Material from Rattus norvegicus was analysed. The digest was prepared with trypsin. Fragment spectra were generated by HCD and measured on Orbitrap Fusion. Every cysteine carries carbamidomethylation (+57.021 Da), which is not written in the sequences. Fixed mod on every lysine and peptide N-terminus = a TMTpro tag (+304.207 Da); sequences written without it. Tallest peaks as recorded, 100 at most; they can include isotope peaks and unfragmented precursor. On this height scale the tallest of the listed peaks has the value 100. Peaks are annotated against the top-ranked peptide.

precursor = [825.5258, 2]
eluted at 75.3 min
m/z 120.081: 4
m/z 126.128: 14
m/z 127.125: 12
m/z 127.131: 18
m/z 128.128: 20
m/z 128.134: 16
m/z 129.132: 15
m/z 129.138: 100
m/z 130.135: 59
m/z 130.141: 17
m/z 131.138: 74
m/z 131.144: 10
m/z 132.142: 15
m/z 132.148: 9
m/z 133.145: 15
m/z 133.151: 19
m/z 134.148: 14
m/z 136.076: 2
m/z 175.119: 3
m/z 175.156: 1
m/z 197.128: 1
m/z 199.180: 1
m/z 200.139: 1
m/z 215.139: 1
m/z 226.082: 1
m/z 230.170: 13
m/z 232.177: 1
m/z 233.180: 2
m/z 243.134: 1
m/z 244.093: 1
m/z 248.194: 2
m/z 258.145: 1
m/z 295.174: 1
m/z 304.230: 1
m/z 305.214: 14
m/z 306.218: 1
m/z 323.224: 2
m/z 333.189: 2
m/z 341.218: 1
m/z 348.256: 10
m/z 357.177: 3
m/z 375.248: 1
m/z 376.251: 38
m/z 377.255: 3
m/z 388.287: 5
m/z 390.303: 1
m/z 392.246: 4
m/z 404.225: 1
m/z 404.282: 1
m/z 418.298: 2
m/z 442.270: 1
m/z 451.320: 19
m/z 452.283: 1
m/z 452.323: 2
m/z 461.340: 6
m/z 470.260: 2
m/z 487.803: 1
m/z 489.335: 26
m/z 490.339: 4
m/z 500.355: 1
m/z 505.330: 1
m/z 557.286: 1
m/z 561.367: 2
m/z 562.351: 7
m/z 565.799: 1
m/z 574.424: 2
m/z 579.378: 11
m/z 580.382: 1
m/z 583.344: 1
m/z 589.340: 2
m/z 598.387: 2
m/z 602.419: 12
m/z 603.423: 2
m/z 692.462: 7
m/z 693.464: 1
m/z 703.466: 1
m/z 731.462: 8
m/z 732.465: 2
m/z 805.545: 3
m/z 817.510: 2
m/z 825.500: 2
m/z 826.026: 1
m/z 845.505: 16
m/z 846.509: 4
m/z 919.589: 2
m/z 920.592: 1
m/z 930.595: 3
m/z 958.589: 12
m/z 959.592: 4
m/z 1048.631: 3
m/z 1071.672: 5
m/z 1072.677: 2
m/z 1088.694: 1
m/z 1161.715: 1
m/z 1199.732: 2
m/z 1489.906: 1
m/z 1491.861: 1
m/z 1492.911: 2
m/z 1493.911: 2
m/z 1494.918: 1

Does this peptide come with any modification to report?
Negative.

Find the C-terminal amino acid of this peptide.
It is lysine (K).

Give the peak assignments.
126.128: reporter ion, 127.125: reporter ion, 127.131: reporter ion, 128.128: reporter ion, 128.134: reporter ion, 129.132: reporter ion, 129.138: reporter ion, 130.135: reporter ion, 130.141: reporter ion, 131.138: reporter ion, 131.144: reporter ion, 132.142: reporter ion, 132.148: reporter ion, 133.145: reporter ion, 133.151: reporter ion, 134.148: reporter ion, 215.139: internal IE-CO, 226.082: internal EN-H2O, 243.134: internal IE, 244.093: internal EN, 305.214: cleaved tag, 306.218: cleaved tag iso1, 341.218: internal NLI, 348.256: a1, 357.177: internal IEN, 376.251: b1, 377.255: b1 iso1, 451.320: y1, 452.323: y1 iso1, 461.340: a2, 470.260: internal IIEN, 489.335: b2, 490.339: b2 iso1, 561.367: y2-H2O, 562.351: y2-NH3, 574.424: a3, 579.378: y2, 580.382: y2 iso1, 602.419: b3, 603.423: b3 iso1, 692.462: y3, 693.464: y3 iso1, 703.466: a4, 731.462: b4, 732.465: b4 iso1, 805.545: y4, 817.510: a5, 845.505: b5, 846.509: b5 iso1, 919.589: y5, 920.592: y5 iso1, 930.595: a6, 958.589: b6, 959.592: b6 iso1, 1048.631: y6, 1071.672: b7, 1072.677: b7 iso1, 1161.715: y7, 1199.732: b8

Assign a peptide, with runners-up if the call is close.
AIIENLIQK
How sure: confident

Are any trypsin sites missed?
No.

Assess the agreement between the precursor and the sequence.
Theoretical m/z = 825.5259, thus error = -0.1 ppm.